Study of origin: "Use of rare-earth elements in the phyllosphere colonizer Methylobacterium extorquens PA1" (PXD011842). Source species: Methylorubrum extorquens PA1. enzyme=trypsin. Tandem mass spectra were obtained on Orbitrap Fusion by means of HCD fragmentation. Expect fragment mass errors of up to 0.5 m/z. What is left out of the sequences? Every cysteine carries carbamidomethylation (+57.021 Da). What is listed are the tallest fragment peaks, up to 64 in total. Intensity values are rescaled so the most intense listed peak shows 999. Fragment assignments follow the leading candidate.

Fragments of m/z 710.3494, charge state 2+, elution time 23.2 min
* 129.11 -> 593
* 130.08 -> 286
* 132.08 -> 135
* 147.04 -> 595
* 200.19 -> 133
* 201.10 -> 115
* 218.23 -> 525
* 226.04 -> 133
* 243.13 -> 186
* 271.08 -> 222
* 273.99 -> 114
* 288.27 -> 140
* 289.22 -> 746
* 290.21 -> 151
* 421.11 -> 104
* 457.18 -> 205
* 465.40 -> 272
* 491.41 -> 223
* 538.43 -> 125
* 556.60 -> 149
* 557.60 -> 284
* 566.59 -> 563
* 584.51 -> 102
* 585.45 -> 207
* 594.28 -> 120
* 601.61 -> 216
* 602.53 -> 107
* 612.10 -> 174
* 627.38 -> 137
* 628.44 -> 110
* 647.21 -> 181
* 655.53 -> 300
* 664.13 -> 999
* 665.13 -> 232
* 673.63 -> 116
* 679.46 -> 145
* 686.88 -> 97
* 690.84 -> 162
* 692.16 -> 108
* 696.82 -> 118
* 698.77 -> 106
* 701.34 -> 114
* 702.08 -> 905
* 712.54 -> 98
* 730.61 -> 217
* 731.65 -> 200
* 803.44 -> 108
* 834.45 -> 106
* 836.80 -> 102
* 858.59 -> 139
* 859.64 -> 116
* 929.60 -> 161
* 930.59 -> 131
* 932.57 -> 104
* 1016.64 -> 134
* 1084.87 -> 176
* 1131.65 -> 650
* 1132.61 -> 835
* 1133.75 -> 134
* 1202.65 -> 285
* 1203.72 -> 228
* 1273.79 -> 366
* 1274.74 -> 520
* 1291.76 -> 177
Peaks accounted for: 129.11: y1-H2O, 147.04: y1, 200.19: y2-H2O, 218.23: y2, 288.27: b2, 289.22: y3, 491.41: y5, 566.59: b10^2+, 584.51: b5-NH3, 601.61: b5, 602.53: b5 isotope, 701.34: precursor-H2O^2+, 712.54: b6-H2O, 730.61: b6, 858.59: b7, 929.60: b8, 932.57: y9, 1016.64: b9, 1131.65: b10, 1132.61: y11, 1133.75: y11 isotope, 1202.65: b11, 1203.72: b11 isotope, 1273.79: b12
Best candidate: MRAEIEQASDAAK
Est. probability: 99%
Modified residues: none
Molecular formula: C57H98N18O22S
Error: +1.3 ppm
Bonds covered: 10 of 12
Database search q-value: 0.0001
Organism: Methylorubrum extorquens
Observed mass: 1418.684 Da
Order taken from the database: M1-R2, A3-E4